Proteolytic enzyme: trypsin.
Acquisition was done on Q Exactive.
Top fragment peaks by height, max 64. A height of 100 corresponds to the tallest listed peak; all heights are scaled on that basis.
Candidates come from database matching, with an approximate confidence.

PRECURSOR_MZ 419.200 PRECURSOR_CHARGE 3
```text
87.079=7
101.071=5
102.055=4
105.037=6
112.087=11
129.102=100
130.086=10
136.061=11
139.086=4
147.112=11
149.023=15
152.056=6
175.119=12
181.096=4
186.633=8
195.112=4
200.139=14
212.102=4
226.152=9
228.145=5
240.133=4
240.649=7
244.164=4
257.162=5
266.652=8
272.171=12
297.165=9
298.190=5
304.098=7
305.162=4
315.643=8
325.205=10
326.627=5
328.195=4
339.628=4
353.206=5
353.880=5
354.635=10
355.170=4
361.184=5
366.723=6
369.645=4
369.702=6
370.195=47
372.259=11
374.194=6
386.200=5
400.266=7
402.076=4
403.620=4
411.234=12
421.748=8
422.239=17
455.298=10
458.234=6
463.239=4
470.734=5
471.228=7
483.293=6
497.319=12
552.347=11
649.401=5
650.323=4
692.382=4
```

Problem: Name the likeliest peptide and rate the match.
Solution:
- AKQT[Phospho]PPT[Phospho]PKK (0.99)

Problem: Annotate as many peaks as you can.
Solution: 101.071: immonium Q; 129.102: y1-H2O; 130.086: y1-NH3; 147.112: y1; 186.633: y3++; 200.139: b2; 325.205: y6-H3PO4++; 328.195: b3; 372.259: y3; 374.194: y6++; 411.234: b4-H3PO4; 455.298: y4-H3PO4; 552.347: y5-H3PO4; 649.401: y6-H3PO4; 650.323: y5

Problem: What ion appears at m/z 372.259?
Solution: The annotation at m/z 372.259 is y3, which stands for the last 3 residues (PKK), charge 1+.

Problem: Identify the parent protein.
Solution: Muscular LMNA interacting protein (MLIP, F7EI76, Macaca mulatta), residues 455 to 464.

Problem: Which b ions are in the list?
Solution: b2 and b3.